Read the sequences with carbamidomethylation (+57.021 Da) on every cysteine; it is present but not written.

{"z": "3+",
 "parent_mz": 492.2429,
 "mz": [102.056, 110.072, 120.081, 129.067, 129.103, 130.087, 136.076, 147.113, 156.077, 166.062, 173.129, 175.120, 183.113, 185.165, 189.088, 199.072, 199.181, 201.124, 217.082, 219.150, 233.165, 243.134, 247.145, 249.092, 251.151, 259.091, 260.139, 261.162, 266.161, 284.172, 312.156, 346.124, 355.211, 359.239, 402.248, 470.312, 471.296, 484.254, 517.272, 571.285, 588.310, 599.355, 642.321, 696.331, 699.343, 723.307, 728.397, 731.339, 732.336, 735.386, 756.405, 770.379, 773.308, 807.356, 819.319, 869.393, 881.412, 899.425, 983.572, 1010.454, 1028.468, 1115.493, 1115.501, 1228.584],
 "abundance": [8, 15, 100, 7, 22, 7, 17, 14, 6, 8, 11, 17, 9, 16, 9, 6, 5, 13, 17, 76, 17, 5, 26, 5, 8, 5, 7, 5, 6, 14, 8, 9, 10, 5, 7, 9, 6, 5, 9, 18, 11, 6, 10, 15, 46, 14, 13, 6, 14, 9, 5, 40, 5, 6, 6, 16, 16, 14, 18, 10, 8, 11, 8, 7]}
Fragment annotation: 147.11 y1, 284.17 y2, 355.21 y3, 484.25 y4, 571.29 y5, 642.32 y6, 699.34 y7, 770.38 y8, 899.43 y9, 1028.47 y10, 1115.49 y11, 1228.58 y12, 247.15 b2, 129.10 y1-18, 130.09 y1-17, 266.16 y2-18, 881.41 y9-18, 1010.45 y10-18, 219.15 a2, 129.07 AG internal, 173.13 LS-28 internal, 183.11 LS-18 internal, 189.09 SE-28 internal, 199.07 SE-18 internal, 201.12 LS internal, 217.08 SE internal, 259.09 EE internal, 346.12 SEE internal, 102.06 E immonium, 110.07 H immonium, 120.08 F immonium
Top candidate: FVLSEEAGASEAHK, 0.99
Modifications: none | Chemical formula: C64H99N17O23 | Calculated mass: 1473.7100 Da | Error: -2.1 ppm | Matched intensity: 65% | Backbone bonds with an ion: 12 of 13 | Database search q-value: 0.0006 | Protein's organism: Sordaria macrospora

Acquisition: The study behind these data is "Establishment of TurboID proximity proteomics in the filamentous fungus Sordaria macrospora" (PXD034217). Species sampled: Sordaria macrospora. Sample conditions: material: mycelium; medium: Sordaria Westergaard's medium with 50 nM biotin and 40 mg/L arginine; time: 4 days growth; treatment: biotin boost 10 µM, 30 min; extract: biotin affinity purification (Strep-Tactin). The protease used was trypsin. Spectra from Q Exactive HF. The software merged each recognised isotope cluster into one peak at charge 1.